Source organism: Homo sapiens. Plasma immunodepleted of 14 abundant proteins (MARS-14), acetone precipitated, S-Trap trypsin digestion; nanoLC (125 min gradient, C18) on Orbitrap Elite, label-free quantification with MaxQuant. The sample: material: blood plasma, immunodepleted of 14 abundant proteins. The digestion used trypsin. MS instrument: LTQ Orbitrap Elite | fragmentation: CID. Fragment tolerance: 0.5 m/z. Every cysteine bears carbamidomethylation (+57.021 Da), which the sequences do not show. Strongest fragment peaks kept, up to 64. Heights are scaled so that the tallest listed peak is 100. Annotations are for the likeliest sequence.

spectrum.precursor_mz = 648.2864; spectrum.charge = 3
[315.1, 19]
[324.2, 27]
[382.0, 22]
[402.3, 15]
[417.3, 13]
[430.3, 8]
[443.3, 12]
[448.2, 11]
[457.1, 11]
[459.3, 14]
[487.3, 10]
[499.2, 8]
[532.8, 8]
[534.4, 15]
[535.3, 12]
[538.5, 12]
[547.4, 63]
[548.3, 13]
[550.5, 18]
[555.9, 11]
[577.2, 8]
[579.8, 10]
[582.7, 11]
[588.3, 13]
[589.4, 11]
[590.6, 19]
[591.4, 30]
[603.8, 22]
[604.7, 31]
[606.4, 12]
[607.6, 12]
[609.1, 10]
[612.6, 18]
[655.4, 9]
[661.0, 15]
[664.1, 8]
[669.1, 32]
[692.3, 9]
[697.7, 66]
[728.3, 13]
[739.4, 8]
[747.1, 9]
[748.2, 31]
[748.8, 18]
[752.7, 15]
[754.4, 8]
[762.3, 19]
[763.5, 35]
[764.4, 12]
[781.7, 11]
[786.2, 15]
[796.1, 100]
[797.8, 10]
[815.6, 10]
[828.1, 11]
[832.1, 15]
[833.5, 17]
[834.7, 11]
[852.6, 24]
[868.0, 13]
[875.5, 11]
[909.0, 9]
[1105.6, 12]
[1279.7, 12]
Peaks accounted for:
y6(2+)	382.0
y8(2+)	499.2
y9(2+)	547.4
y4 or b4	550.5
b10(2+)	555.9
b6	664.1
y12(2+)	669.1
y13(2+) or b13(2+)	697.7
y14(2+)	748.2
b14(2+)	754.4
y6	762.3
b7	763.5
b7 13C	764.4
b15-18(2+)	796.1
y15(2+)	828.1
y7	833.5
y11	1279.7
Top hit: (+27.99)-FLCTGGVSPYADPNTCR
Match confidence: strong
Modifications: formylation on the N-terminus | Elemental formula: C82H123N23O28S2 | Theoretical neutral mass: 1941.8349 Da | Mass error: +1.3 ppm | Backbone bonds with an ion: 10 of 16 | Protein match: Complement factor B (CFB, P00751) | Location: 680-696 | Species: Homo sapiens | Observed mass: 1941.837 Da